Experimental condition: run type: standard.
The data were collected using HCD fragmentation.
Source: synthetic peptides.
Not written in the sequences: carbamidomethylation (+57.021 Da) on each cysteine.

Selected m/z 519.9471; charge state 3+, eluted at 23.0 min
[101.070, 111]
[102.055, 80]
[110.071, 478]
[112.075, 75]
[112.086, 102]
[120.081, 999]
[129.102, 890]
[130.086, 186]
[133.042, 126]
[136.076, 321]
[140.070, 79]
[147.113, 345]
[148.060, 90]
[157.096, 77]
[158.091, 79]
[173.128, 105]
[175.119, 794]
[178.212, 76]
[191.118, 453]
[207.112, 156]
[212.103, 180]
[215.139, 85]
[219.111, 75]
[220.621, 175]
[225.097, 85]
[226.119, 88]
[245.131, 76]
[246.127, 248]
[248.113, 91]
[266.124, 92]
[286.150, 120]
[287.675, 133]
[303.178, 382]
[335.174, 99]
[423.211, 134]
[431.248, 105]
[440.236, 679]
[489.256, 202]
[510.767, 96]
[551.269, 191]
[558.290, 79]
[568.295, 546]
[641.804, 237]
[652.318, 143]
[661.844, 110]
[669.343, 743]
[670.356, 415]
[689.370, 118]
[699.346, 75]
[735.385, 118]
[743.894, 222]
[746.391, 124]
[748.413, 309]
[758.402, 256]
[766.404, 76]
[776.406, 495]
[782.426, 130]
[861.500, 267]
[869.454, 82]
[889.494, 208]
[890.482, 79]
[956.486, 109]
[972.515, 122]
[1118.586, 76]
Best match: AFNRISSLTQHQR - confident, 99%
Calculated mass: 1556.8172 Da
Backbone bonds with an ion: 11 of 12
Residues the ladder does not order: N3-R4
Assigned peaks: 101.070 Q immonium, 110.071 H immonium, 112.086 R-17 immonium, 120.081 F immonium, 158.091 y1-17, 175.119 y1, 191.118 a2, 215.139 internal LT, 219.111 b2, 220.621 y3^2, 245.131 b4^2, 266.124 internal QH, 286.150 y2-17, 303.178 y2, 335.174 y5^2, 423.211 y3-17, 440.236 y3, 489.256 b4, 551.269 y4-17, 568.295 y4, 652.318 y5-17, 661.844 y11-17^2, 669.343 y5, 670.356 y11^2, 689.370 b6, 735.385 y12-17^2, 743.894 y12^2, 748.413 a7, 758.402 b7-18, 776.406 b7, 782.426 y6, 869.454 y7, 889.494 b8, 956.486 y8, 972.515 b9-18, 1118.586 b10